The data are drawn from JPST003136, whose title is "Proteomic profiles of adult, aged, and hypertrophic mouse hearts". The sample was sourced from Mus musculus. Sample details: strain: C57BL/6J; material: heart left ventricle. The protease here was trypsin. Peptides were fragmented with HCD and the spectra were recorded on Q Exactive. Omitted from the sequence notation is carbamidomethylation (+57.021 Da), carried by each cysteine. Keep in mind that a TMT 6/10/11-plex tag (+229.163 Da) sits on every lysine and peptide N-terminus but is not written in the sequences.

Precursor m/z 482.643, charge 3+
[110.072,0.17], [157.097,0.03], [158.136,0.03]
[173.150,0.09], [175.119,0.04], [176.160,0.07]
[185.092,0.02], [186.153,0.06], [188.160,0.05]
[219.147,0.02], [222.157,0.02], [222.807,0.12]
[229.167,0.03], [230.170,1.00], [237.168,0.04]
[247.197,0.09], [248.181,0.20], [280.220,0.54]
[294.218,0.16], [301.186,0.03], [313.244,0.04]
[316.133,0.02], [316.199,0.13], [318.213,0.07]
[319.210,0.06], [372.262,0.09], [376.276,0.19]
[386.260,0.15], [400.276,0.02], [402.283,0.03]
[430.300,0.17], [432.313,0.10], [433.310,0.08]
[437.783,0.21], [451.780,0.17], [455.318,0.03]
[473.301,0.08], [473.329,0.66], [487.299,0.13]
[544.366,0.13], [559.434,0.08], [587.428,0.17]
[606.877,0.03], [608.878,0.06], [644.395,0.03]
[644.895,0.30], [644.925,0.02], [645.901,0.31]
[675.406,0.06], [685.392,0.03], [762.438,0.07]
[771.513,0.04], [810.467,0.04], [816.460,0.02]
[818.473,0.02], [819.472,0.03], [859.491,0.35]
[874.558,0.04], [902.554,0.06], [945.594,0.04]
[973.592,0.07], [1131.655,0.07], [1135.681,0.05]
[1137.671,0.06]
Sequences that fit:
1. KPSMAPK (confidence 0.99)
PTMs: only the fixed ones | Chemical formula: C57[13C]12H119N12[15N]3O15S | Monoisotopic mass: 1444.9044 Da | Backbone bonds with an ion: 6 of 6 | Taxon: Mus musculus | Stretches of unproven order: none
Labelled peaks: 230.170 [cleaved tag] | 473.329 [y2] | 859.491 [y6] | 376.276 [y1] | 451.780 [b4²⁺] | 587.428 [b1] | 294.218 [b1²⁺] | 386.260 [b3²⁺] | 544.366 [y3] | 487.299 [b5²⁺] | 559.434 [a1] | 973.592 [b5] | 762.438 [y5] | 902.554 [b4] | 675.406 [y4] | 945.594 [a5] | 874.558 [a4] | 237.168 [y2²⁺] | 771.513 [b3] | 455.318 [y2-H2O] | 316.133 [int PSM]